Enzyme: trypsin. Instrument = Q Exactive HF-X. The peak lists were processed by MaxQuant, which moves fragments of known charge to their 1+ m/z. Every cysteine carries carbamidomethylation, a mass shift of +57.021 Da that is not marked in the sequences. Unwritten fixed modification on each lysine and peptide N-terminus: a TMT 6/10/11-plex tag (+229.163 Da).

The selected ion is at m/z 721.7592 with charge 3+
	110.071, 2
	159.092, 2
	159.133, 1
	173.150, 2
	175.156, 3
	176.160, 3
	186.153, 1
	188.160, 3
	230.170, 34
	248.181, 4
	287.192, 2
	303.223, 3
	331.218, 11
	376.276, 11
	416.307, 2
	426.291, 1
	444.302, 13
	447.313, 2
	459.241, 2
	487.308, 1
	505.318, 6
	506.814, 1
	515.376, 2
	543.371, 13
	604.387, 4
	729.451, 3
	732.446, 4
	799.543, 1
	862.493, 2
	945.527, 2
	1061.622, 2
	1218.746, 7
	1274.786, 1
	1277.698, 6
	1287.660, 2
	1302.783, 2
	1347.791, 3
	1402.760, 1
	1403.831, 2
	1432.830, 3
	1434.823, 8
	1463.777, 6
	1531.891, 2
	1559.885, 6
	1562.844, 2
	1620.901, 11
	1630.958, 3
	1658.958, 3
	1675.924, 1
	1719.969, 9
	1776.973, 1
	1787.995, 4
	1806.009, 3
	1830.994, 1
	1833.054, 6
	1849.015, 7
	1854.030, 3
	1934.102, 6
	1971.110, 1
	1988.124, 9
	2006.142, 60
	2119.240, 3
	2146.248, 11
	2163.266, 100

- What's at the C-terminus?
  Lysine (K).

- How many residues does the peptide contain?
  Residue count: 12.

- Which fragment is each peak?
  159.092 [imm(W)], 230.170 [intact tag], 303.223 [a1], 331.218 [b1], 376.276 [y1], 416.307 [a2], 426.291 [b2-H2O], 444.302 [b2], 487.308 [y2-H2O], 505.318 [y2], 515.376 [a3], 543.371 [b3], 604.387 [y3], 729.451 [b4], 732.446 [y4], 945.527 [b6], 1218.746 [y6], 1274.786 [a7], 1302.783 [b7], 1347.791 [y7], 1434.823 [y8], 1531.891 [a9], 1559.885 [b9], 1620.901 [y9], 1630.958 [a10], 1658.958 [b10], 1719.969 [y10], 1787.995 [b11], 1833.054 [y11], 2163.266 [prec]

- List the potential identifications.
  {"TLVWSEKEQVEK": "99%"}

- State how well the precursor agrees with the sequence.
  The calculated m/z comes out at 721.7591, for an error of +0.1 ppm.